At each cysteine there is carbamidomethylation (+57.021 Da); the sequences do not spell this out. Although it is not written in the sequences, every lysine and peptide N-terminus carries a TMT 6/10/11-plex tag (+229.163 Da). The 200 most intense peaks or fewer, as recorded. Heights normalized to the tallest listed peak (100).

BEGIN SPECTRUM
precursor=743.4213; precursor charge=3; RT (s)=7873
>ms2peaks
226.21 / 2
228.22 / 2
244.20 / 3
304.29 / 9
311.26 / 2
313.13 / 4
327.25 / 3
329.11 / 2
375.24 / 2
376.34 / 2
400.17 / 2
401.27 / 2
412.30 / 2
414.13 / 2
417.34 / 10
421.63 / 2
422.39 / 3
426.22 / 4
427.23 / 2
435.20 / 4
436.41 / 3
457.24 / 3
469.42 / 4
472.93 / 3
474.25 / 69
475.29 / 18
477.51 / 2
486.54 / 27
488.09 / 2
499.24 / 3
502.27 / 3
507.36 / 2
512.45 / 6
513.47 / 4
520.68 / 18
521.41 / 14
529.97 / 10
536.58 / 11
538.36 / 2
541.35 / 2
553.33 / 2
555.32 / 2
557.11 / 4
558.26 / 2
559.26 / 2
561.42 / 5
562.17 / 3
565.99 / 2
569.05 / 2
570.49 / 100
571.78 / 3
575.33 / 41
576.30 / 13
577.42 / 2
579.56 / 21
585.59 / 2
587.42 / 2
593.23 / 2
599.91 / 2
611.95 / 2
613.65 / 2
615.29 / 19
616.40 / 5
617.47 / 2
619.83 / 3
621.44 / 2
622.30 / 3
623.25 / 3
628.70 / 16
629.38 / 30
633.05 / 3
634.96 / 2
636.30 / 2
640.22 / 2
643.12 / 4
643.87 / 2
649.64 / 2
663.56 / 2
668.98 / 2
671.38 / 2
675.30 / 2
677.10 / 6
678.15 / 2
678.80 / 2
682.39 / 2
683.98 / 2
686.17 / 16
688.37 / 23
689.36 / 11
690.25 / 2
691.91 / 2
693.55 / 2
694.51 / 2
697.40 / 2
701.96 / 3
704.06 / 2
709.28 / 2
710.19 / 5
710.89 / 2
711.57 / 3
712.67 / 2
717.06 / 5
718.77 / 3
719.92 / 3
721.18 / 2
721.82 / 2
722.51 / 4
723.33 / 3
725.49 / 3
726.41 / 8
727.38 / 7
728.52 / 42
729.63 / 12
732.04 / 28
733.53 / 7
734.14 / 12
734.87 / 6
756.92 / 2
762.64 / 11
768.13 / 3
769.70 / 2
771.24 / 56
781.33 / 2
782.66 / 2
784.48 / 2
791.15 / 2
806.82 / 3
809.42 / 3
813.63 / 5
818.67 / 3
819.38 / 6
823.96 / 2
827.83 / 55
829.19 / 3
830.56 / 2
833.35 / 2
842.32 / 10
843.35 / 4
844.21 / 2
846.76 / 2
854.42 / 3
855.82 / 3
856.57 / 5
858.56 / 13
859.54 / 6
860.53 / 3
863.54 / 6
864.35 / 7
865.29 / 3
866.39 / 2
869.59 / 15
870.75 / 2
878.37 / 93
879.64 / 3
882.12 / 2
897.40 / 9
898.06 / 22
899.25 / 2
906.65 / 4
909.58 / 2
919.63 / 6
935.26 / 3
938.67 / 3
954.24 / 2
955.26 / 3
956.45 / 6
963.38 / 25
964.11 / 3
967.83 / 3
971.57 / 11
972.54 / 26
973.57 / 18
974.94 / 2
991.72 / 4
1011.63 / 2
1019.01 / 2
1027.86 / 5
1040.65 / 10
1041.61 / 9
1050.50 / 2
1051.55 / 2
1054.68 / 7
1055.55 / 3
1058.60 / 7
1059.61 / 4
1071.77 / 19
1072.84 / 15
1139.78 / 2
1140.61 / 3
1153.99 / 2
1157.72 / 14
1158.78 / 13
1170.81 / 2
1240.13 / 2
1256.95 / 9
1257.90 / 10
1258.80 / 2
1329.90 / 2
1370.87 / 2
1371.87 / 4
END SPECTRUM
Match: SQGIINESVVNLGITGIER
Estimated probability: 99%
Could also be: nothing close
Elemental formula: C93[13C]4H167N26[15N]O32 | Calculated mass: 2227.2375 Da | Mass error: +2.0 ppm | Share of listed intensity explained: 53% | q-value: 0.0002 | Protein: START domain-containing protein (PAPYR_4934, A0ABQ8UIT5) | Measured neutral mass: 2227.242 Da | Residues whose order the peaks leave open: S1-G3, N6-E7, L12-G13, G16-I17, E18-R19
Fragment matches:
570.49 b9-H2O^2
878.37 b15^2
474.25 y4
771.24 b13^2
827.83 b14^2
728.52 b5
575.33 y5
486.54 y9^2 or b7^2
972.54 y9
963.38 b17^2
688.37 y6
579.56 b9^2
615.29 b4
973.57 y9+i
475.29 y4+i
686.17 b11^2
1157.72 b9
576.30 y5+i
858.56 y8
729.63 b5+i
689.36 y6+i
971.57 b7
536.58 y10^2
529.97 b8^2
417.34 y3 or a2
304.29 y2
1058.60 b8
859.54 y8+i
616.40 b4+i
1059.61 b8+i
502.27 b3

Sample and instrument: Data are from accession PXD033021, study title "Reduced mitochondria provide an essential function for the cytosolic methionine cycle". The sample derives from Paratrimastix pyriformis. The protein sample was treated with trypsin for digestion. MS/MS on Orbitrap Fusion, fragmentation by CID. Low-resolution MS/MS; allow 0.5 m/z on fragment masses.